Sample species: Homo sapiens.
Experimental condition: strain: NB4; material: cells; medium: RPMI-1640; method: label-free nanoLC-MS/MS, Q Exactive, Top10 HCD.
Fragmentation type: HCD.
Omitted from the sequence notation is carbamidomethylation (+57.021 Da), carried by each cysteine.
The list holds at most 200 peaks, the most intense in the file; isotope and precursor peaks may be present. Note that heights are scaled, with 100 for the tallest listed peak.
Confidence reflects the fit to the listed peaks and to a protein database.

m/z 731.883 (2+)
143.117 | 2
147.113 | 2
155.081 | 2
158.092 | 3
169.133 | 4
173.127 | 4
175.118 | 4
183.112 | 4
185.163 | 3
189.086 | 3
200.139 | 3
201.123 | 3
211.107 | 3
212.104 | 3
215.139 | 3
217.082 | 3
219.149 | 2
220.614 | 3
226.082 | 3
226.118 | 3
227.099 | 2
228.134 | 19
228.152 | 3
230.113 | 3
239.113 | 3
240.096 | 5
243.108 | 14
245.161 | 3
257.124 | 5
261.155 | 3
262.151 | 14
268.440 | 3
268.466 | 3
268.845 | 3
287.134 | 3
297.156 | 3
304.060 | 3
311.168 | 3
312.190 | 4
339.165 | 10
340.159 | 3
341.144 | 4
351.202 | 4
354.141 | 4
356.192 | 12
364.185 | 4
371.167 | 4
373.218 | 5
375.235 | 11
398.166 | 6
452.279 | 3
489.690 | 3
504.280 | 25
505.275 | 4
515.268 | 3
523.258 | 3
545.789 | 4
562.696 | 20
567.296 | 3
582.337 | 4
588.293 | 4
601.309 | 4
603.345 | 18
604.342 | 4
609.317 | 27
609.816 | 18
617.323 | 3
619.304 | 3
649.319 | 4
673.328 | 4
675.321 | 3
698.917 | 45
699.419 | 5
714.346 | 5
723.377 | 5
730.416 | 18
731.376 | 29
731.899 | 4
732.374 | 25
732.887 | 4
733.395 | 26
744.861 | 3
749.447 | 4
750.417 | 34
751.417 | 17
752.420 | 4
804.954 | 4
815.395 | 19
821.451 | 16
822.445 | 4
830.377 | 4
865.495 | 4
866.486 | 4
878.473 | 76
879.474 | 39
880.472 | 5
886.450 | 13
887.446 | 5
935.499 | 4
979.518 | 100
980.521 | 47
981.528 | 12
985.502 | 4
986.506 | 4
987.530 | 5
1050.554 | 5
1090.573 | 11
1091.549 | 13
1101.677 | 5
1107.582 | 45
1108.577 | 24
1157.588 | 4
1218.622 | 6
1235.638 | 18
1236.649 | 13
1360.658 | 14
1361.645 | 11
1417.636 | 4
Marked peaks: 158.092 (y1-NH3+), 173.127 (IS-CO internal), 175.118 (y1+), 183.112 (IS-H2O internal), 200.139 (a2+), 201.123 (IS internal), 211.107 (b2-NH3+), 212.104 (QT-H2O internal), 228.134 (b2+), 230.113 (QT internal), 243.108 (NQ internal), 257.124 (QQ internal), 262.151 (y2+), 287.134 (QTG internal), 339.165 (b3-NH3+), 356.192 (b3+), 371.167 (NQQ internal), 375.235 (y3+), 504.280 (y4+), 603.345 (y5+), 609.317 (y11-H2O++), 609.816 (y11-H2O++ isotope), 723.377 (parent-NH3++), 750.417 (y6+), 751.417 (y6+ isotope), 752.420 (y6+ 2nd isotope), 821.451 (y7+), 878.473 (y8+), 879.474 (y8+ isotope), 880.472 (y8+ 2nd isotope), 979.518 (y9+), 980.521 (y9+ isotope), 981.528 (y9+ 2nd isotope), 1107.582 (y10+), 1108.577 (y10+ isotope), 1235.638 (y11+), 1236.649 (y11+ isotope)
Best match: INQQTGAFVEISR - very high
Elemental formula: C63H103N19O21 | Backbone bonds with an ion: 11 of 12 | Source protein: Far upstream element-binding protein 2 (KHSRP, Q92945) | Position in protein: 450-462 | Neutral mass: 1461.751 Da